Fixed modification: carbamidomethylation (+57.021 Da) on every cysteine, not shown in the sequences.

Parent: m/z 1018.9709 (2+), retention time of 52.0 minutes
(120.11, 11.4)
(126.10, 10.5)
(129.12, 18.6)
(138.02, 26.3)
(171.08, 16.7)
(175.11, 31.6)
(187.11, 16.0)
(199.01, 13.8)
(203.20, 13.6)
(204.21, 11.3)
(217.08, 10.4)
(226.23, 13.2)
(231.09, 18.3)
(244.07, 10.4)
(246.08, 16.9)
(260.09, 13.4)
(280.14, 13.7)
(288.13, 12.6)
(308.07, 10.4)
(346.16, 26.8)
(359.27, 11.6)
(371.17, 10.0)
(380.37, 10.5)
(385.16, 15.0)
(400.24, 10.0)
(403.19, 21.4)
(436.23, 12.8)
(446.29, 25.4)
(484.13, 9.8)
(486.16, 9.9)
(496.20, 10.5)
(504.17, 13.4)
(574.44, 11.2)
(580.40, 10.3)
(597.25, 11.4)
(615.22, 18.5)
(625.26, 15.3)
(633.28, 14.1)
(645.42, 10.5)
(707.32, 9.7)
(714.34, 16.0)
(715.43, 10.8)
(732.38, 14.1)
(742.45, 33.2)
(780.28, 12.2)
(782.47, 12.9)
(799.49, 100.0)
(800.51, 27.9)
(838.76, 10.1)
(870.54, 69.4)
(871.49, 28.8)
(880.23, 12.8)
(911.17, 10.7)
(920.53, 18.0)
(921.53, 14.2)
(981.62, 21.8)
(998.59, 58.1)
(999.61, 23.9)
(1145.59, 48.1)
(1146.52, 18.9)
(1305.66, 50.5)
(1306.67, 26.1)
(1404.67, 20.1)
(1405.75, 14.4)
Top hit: TEDTGEVCFQAGPAQSLAR
Reliability: very strong, 98%
Elemental formula: C84H133N25O32S; Monoisotopic mass: 2035.9269 Da; Intensity explained: 64%; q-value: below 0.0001; Residues the ladder does not order: T1-E2, T4-G5
Assignments: y8+ 799.49, y9+ 870.54, y10+ 998.59, y12+ 1305.66, y11+ 1145.59, y7+ 742.45, y1+ 175.11, y9+ 13C 871.49, y8+ 13C 800.51, b3+ 346.16, y12+ 13C 1306.67, y4+ 446.29, y10+ 13C 999.61, y13+ 1404.67, y11+ 13C 1146.52, b6-H2O+ 615.22, b2+ 231.09, y2+ 246.08, b7-H2O+ 714.34, y13+ 13C 1405.75, b7+ 732.38, b6+ 633.28, a2+ 203.20, b5+ 504.17, y8-NH3+ 782.47, y3+ 359.27, imm(F) 120.11, y5+ 574.44, y6+ 645.42, b5-H2O+ 486.16

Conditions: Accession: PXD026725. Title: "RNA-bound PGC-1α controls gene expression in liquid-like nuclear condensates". Species of origin: Mus musculus. Enzymatic digestion was performed using trypsin. The fragment scans are low resolution (about ±0.5 m/z).